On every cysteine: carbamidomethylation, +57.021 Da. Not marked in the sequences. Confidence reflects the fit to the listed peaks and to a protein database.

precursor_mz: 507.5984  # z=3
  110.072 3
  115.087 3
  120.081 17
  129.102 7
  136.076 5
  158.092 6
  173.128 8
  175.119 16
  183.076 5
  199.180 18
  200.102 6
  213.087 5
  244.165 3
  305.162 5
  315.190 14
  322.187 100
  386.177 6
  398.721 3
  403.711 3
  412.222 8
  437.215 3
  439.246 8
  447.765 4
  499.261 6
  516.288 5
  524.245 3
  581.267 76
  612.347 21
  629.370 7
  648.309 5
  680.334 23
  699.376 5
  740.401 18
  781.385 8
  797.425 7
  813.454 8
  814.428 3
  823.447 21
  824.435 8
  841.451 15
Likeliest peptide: LIRNDQTVGSDFR
ID confidence: very strong
Alternative assignments: none close
Modifications: none | Formula: C64H105N21O22 | Mass error: -0.6 ppm | Explained intensity: 78% | Organism: Caulobacter vibrioides
Peak labels: 175.119 is y1, 322.187 is y2, 437.215 is y3, 524.245 is y4, 581.267 is y5, 680.334 is y6, 781.385 is y7, 612.347 is b5, 740.401 is b6, 841.451 is b7, 158.092 is y1-NH3, 305.162 is y2-NH3, 823.447 is b7-H2O, 824.435 is b7-NH3, 412.222 is b7-H2O^2+, 199.180 is a2, 813.454 is a7, 386.177 is int. RND, 499.261 is int. IRND, 120.081 is immonium F

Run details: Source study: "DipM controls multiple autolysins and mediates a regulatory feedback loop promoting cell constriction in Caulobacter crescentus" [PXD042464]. The specimen is from Caulobacter vibrioides. Experimental condition: strain: NA1000 derivative; material: cells; extract: anti-FLAG co-immunoprecipitation after formaldehyde crosslinking. Cleaved with trypsin. Spectra were recorded on Q Exactive Plus using HCD fragmentation.